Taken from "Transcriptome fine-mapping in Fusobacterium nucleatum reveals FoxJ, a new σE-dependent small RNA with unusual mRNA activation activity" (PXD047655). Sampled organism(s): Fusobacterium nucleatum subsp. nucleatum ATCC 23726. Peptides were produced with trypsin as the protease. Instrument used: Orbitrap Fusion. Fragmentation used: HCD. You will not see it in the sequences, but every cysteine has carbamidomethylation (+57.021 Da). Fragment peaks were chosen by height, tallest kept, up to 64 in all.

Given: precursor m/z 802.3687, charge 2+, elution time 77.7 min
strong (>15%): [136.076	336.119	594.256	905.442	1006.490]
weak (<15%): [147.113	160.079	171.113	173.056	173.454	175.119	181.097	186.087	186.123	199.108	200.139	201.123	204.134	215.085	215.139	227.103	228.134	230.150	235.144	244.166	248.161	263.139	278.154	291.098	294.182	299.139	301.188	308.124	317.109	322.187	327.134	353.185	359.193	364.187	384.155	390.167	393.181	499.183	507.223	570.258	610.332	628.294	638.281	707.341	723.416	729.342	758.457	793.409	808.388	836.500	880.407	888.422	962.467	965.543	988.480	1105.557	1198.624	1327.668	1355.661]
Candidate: N(+0.98)GYYVTPTLSNDMK
Chance of being right: 98%
PTMs: deamidation on N1
Theoretical neutral mass: 1602.7236 Da
Share of listed intensity explained: 68%
Bonds covered: 12 of 13
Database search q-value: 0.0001
Protein match: Glutathione hydrolase proenzyme (ggt, D5REI2)
Protein positions: 189-202
Protein's organism: Fusobacterium nucleatum
Peak labels: imm Y (136.076); b_3+ (336.119); y_8+ (905.442); y_9+ (1006.490); y_5+ (594.256); y_1+ (147.113); internal-PTLSND (628.294); y_6+ (707.341); internal-YV-CO (235.144); y_10+ (1105.557); y_4+ (507.223); internal-VT (201.123); internal-SND (317.109); y_2+ (278.154); b_4+ (499.183); a_3+ (308.124); internal-YV (263.139); y_8-NH3+ (888.422); y_7+ (808.388); internal-YY-CO (299.139); internal-TP (199.108); internal-TP-CO (171.113); internal-GYY (384.155); internal-YY (327.134); internal-TL (215.139); y_9-H2O+ (988.480); internal-YVT (364.187); y_3+ (393.181); internal-TP-H2O (181.097); b_2+ (173.056)